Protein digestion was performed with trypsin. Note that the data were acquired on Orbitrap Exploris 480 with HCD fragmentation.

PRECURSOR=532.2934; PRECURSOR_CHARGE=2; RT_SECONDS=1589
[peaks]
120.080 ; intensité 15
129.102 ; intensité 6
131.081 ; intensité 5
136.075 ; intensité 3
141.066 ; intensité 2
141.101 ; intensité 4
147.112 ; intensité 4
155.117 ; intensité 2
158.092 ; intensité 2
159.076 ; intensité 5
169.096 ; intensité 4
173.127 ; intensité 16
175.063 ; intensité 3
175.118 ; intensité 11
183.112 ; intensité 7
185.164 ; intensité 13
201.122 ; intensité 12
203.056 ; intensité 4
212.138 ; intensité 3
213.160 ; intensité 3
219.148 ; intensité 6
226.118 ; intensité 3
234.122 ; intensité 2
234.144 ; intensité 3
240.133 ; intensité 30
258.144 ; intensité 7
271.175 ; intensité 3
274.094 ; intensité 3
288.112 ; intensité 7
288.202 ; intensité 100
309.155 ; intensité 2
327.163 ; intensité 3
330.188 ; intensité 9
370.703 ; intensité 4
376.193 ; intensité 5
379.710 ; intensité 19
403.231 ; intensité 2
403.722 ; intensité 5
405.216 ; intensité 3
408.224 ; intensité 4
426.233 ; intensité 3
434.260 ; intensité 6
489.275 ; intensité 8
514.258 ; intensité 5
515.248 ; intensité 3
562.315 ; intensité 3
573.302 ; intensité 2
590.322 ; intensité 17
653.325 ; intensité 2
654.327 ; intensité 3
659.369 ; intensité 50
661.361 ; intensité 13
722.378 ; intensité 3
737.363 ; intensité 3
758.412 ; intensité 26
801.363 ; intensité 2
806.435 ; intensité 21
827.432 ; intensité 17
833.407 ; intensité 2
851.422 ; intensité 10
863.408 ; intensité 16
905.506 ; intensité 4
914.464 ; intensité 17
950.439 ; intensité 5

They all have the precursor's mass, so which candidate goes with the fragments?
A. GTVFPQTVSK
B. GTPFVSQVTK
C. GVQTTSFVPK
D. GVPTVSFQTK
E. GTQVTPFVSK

(A)

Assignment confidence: confident
Annotated peaks: 147.11 (y(1)), 234.14 (y(2)), 434.26 (y(4)), 562.32 (y(5)), 659.37 (y(6)), 330.19 (y(6)^2), 806.44 (y(7)), 403.72 (y(7)^2), 905.51 (y(8)), 159.08 (b(2)), 258.14 (b(3)), 405.22 (b(4)), 129.10 (y(1)-18), 141.07 (b(2)-18), 240.13 (b(3)-18), 131.08 (a(2)), 309.16 (int PQT-18), 327.16 (int PQT), 426.23 (int PQTV), 120.08 (Imm-F)